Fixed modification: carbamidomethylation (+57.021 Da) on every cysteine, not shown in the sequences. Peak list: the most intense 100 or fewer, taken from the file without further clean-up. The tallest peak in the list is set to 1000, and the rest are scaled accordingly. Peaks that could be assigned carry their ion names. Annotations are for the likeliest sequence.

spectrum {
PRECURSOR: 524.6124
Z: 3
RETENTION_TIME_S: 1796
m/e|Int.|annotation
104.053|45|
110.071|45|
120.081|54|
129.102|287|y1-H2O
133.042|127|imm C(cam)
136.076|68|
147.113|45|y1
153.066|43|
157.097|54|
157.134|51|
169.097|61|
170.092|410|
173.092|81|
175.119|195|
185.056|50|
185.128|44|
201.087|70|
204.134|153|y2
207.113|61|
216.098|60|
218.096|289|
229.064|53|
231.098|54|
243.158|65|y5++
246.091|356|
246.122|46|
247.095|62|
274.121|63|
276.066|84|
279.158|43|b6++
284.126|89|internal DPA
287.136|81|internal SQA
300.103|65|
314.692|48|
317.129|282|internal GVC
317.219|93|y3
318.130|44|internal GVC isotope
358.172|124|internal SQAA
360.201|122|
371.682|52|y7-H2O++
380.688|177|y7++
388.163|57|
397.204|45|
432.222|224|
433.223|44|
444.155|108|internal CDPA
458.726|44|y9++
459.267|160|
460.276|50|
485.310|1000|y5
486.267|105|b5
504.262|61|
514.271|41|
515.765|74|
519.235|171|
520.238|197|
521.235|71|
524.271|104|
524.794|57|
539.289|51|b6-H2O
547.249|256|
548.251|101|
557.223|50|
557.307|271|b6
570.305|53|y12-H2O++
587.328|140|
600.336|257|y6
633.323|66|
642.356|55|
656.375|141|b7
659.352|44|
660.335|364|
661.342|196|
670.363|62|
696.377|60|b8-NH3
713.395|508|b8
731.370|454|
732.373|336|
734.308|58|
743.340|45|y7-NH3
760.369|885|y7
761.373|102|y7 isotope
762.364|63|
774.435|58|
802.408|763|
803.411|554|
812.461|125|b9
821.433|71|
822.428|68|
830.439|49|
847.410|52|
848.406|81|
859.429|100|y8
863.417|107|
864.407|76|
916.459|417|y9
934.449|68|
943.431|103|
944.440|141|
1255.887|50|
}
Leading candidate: AKSQAAVGVCDPALGK
Assignment confidence: 0.99
Lower-ranked matches: none found
Modified residues: only the fixed ones
Molecular formula: C66H114N20O22S
Calculated mass: 1570.8137 Da
Share of listed intensity explained: 41%
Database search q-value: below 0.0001

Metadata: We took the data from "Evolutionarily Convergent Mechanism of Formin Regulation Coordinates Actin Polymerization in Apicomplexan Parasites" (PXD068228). Sample origin: Toxoplasma gondii ME49. The protein sample was treated with trypsin for digestion. Acquisition instrument: Orbitrap Eclipse.